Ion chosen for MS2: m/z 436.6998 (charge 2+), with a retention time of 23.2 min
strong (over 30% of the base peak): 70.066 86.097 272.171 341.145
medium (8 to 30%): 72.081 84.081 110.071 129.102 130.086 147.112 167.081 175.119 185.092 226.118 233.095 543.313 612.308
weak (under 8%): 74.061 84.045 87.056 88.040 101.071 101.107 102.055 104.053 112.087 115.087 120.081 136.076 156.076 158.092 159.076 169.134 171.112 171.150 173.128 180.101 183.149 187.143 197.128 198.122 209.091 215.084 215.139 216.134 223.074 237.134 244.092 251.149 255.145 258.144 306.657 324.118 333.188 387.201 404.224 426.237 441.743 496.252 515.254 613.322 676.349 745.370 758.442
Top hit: EMPQDPR
Confidence in the match: high
Modifications: none
Error: -0.9 ppm
Cleavages seen: 5 of 6
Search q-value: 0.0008
Protein match: Small glutamine-rich tetratricopeptide repeat-containing protein alpha (Sgta, Q8BJU0)
Protein's organism: Mus musculus
Observed mass: 871.385 Da
Order not shown by the fragments: E1-M2
Peak identities: y2 272.171, imm. P 70.066, internal PQD 341.145, y1 175.119, y5 612.308, a2 233.095, imm. E-H2O 84.045, y5++ 306.657, a1 102.055, imm. M 104.053, y4 515.254, imm. R-NH3 112.087, imm. Q 101.071, y1-NH3 158.092, y2-NH3 255.145, y3 387.201, imm. D 88.040

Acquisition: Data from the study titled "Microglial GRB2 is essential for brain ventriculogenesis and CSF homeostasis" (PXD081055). Taxonomy: Mus musculus. Recorded for this sample: material: whole brain; genotype: wild type (Grb2 fl/fl control). Proteins were subjected to digestion with trypsin. Fragmentation by HCD; spectra measured on Q Exactive Plus.